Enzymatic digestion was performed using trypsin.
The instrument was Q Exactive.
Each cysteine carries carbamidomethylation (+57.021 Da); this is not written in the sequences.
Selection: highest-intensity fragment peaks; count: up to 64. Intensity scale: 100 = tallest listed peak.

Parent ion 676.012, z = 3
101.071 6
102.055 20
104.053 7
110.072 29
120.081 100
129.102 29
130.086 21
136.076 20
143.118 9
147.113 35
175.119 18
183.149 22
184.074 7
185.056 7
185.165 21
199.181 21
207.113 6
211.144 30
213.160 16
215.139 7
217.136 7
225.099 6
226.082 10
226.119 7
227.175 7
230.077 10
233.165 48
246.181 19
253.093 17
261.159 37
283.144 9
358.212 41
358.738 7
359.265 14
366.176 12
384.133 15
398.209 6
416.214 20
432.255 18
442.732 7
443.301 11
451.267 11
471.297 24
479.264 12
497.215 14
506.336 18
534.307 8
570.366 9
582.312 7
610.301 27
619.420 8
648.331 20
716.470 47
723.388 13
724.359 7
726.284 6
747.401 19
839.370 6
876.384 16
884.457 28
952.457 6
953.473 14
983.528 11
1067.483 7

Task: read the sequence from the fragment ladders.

Precursor record: m/z 676.012 | charge 3+ | neutral mass 2025.014 Da.

Starting from water plus a proton (19.018), the y series reads from the C-terminus:
y1 147.113: +128.095 = K
y2 246.181: +99.068 = V
y3 359.265: +113.084 = L/I
y4 506.336: +147.071 = F
y5 619.420: +113.084 = L/I
y6 716.470: +97.050 = P
Last y -> MH+ (whole peptide): 1309.55 = an open gap

Beginning at a proton (1.007), read the b ions from the N-terminus:
b2 227.175: +226.168 = perhaps L/I + L/I
b4 479.264: +252.089 = a gap that fits D + H (order open)
b5 610.301: +131.037 = M
b6 723.388: +113.087 = L/I
b8 952.457: +229.069 = a gap that fits D + N (order open)
b9 1067.483: +115.026 = D

From b 1067.483, y 716.470 and the neutral mass: 243.08 = a gap that fits D + Q, or E + N (order open)

Partial sequence: [226.168 Da][252.089 Da]ML[229.069 Da]D[243.08 Da]PLFLVK. Mass does not tell L from I, so L stands for either.

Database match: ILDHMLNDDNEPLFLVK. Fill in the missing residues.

IL accounts for the 226.168 gap (calc. 226.168).
DH accounts for the 252.089 gap (calc. 252.086).
ND accounts for the 229.069 gap (calc. 229.070).
NE accounts for the 243.08 gap (calc. 243.086).
The peptide's calculated mass is 2025.024 Da.

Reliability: very high
Fragment assignments:
102.055	Imm-E
104.053	Imm-M
110.072	Imm-H
120.081	Imm-F
129.102	y1-H2O
130.086	y1-NH3
147.113	y1
199.181	a2
227.175	b2
246.181	y2
358.212	internal PLF
358.738	y6++
359.265	y3
366.176	internal LDH
384.133	internal DHM
451.267	a4
471.297	internal PLFL
479.264	b4
497.215	internal LDHM
506.336	y4
570.366	internal PLFLV
610.301	b5
619.420	y5
716.470	y6
723.388	b6
952.457	b8
1067.483	b9